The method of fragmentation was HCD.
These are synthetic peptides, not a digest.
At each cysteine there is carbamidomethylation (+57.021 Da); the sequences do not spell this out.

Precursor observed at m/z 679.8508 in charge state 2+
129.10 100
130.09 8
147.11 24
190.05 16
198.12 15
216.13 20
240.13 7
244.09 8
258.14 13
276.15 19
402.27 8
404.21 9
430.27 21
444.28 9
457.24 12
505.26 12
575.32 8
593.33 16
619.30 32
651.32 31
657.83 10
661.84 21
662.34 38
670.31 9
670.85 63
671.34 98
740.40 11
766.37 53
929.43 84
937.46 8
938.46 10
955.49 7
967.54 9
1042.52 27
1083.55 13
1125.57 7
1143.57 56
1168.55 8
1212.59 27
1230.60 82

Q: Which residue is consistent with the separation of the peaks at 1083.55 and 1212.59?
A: The distance between the peaks is 129.04, which fits the residue mass of glutamate (E), 129.04.

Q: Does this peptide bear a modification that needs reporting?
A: None to report.

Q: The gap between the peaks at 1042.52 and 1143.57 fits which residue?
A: For a gap of 101.05, the match is threonine (T), with residue mass 101.05.

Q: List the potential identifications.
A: KSTLYFNTQEK
Probability: 99%

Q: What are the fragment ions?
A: 129.10 is y(1)-18, 671.34 is prec-17^2, 929.43 is y(7), 1230.60 is y(10), 670.85 is prec-18^2, 1143.57 is y(9), 766.37 is y(6), 619.30 is y(5), 1042.52 is y(8), 1212.59 is b(10), 147.11 is y(1), 430.27 is b(4), 216.13 is b(2), 276.15 is y(2), 593.33 is b(5), 198.12 is b(2)-18, 1083.55 is b(9), 258.14 is y(2)-18, 505.26 is y(4), 740.40 is b(6), 938.46 is b(8)-17, 404.21 is y(3), 402.27 is a(4), 130.09 is y(1)-17, 575.32 is b(5)-18, 1125.57 is y(9)-18, 955.49 is b(8)

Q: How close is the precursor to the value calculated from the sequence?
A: Referenced to the computed m/z of 679.8512, the error is -0.5 ppm.

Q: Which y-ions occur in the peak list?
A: y1, y2, y3, y4, y5, y6, y7, y8, y9 and y10.

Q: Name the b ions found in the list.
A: b2, b4, b5, b6, b8, b9 and b10.